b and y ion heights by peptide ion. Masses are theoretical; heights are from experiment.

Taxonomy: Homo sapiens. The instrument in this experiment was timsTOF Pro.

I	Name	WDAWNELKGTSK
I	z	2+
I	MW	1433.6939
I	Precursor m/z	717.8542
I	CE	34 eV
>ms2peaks
147.11	100.0 y1
335.19	77.9 y3
559.23	68.3 b4
302.11	64.4 b2
915.40	60.6 b7
1062.56	60.6 y9
802.32	50.0 b6
520.31	49.0 y5
1248.62	45.2 y11
234.14	43.3 y2
762.44	41.4 y7
1043.49	41.4 b8
876.48	37.5 y8
1133.59	36.5 y10
1201.56	36.5 b10
1100.52	31.7 b9
673.27	19.2 b5
373.15	18.3 b3
392.21	9.6 y4
633.39	8.7 y6
END

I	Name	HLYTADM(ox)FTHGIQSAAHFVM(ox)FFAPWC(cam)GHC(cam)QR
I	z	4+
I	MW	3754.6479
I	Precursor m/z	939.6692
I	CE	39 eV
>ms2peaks
586.30	100.0 b5
251.15	68.6 b2
600.27	48.3 y4
949.44	47.2 b17^2
817.32	43.8 y6
657.29	41.6 y5
1262.07	38.2 y21^2
1612.66	37.1 y12
702.32	28.1 b12^2
1531.70	22.5 b13
995.43	20.2 b8
645.78	16.9 b11^2
463.21	11.2 y3
701.33	10.1 b6
1096.48	10.1 b9
END

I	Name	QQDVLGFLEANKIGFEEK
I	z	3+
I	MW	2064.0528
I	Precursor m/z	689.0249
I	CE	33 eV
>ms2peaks
722.37	100.0 y6
552.27	98.0 y4
584.30	96.1 b5
672.35	82.4 b12^2
741.39	82.4 y13^2
582.80	78.4 y10^2
641.33	68.6 b6
1164.59	64.7 y10
405.20	47.1 y3
1035.55	45.1 y9
797.93	43.1 y14^2
609.29	39.2 y5
471.22	21.6 b4
712.87	17.7 y12^2
END

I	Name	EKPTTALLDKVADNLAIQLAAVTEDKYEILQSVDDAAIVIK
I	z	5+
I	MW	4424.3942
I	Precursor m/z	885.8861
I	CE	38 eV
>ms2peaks
1030.58	100.0 y10
844.48	90.1 y8
1025.04	80.2 y18^2
748.90	70.3 b14^2
1158.64	68.6 y11
1252.68	66.9 y23^2
729.45	58.7 y7
1089.11	58.7 b21^2
1196.14	54.5 y22^2
472.35	52.1 y4
840.96	51.2 b16^2
1521.31	50.4 b28^2
359.27	49.6 y3
472.28	49.6 y9^2
741.41	48.8 b7
1138.65	48.8 b22^2
903.01	47.9 y16^2
691.88	47.1 b13^2
897.50	43.8 b17^2
1253.69	43.8 b24^2
1018.08	42.1 b19^2
557.29	39.7 b5
1160.62	38.0 y21^2
579.82	37.2 y11^2
456.25	34.7 b4
1075.56	30.6 y19^2
1196.69	30.6 b11
355.20	29.8 b3
1267.73	28.9 b12
260.20	25.6 y2
1456.78	23.1 b27^2
943.55	19.8 y9
1311.21	19.8 b25^2
1125.10	19.0 y20^2
1513.85	19.0 y14
543.39	18.2 y5
636.36	18.2 y12^2
1384.80	18.2 y13
961.53	9.1 b18^2
1053.59	9.1 b20^2
854.50	7.4 b8
1522.33	7.4 y28^2
END